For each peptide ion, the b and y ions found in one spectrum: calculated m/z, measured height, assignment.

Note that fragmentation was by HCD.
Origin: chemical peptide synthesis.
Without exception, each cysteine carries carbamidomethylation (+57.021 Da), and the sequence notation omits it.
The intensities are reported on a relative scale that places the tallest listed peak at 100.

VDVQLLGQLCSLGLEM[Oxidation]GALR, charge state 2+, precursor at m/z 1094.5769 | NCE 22
175.119/13 = y1
288.203/7 = y2
416.262/13 = y4
442.230/13 = b4
555.314/33 = b5
563.297/13 = y5
668.398/53 = b6
692.340/33 = y6
725.419/13 = b7
805.424/13 = y7
817.424/7 = y15^2
853.478/33 = b8
862.445/73 = y8
873.966/20 = y16^2
937.995/20 = y17^2
966.562/47 = b9
975.529/20 = y9
987.529/13 = y18^2
1062.561/40 = y10
1126.593/20 = b10
1222.592/67 = y11
1326.709/20 = b12
1335.676/40 = y12
1383.730/7 = b13
1463.734/20 = y13
1496.814/13 = b14
1520.756/100 = y14
1625.857/7 = b15
1633.840/33 = y15
1746.924/7 = y16

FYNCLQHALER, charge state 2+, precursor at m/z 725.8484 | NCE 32
175.119/37 = y1
304.162/19 = y2
311.139/37 = b2
313.174/3 = y5^2
377.204/1 = y6^2
417.246/26 = y3
425.182/20 = b3
433.746/3 = y7^2
488.283/60 = y4
513.761/25 = y8^2
570.783/65 = y9^2
585.213/10 = b4
625.342/100 = y5
652.314/42 = y10^2
698.297/4 = b5
753.400/87 = y6
826.355/2 = b6
866.484/62 = y7
963.414/5 = b7
1026.515/58 = y8
1034.451/7 = b8
1140.558/94 = y9
1147.535/4 = b9
1276.578/4 = b10
1303.621/5 = y10

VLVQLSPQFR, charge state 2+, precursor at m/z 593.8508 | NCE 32
175.119/6 = y1
213.160/96 = b2
312.228/11 = b3
317.669/3 = y5^2
322.187/4 = y2
438.240/4 = y7^2
440.287/8 = b4
450.246/2 = y3
487.775/3 = y8^2
547.299/45 = y4
553.371/3 = b5
634.331/89 = y5
747.415/100 = y6
875.473/90 = y7
974.542/57 = y8
1087.626/4 = y9

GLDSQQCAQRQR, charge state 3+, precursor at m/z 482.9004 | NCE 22
171.113/12 = b2
286.140/4 = b3
409.706/2 = y6^2
473.735/7 = y7^2
537.765/6 = y8^2
581.281/22 = y9^2
638.794/100 = y10^2

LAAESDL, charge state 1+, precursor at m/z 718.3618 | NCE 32
132.102/13 = y1
185.128/100 = b2
247.129/26 = y2
256.166/86 = b3
334.161/26 = y3
385.208/32 = b4
463.203/8 = y4
472.240/7 = b5
534.241/8 = y5
587.267/13 = b6
605.278/5 = y6

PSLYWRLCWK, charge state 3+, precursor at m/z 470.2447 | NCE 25
147.113/4 = y1
185.092/8 = b2
298.176/1 = b3
333.192/2 = y2
461.239/1 = b4
474.747/4 = y6^2
493.223/1 = y3
538.771/1 = b8^2
556.279/15 = y7^2
606.307/1 = y4
612.821/35 = y8^2
656.337/100 = y9^2
948.487/2 = y6
1076.535/1 = b8
1111.551/1 = y7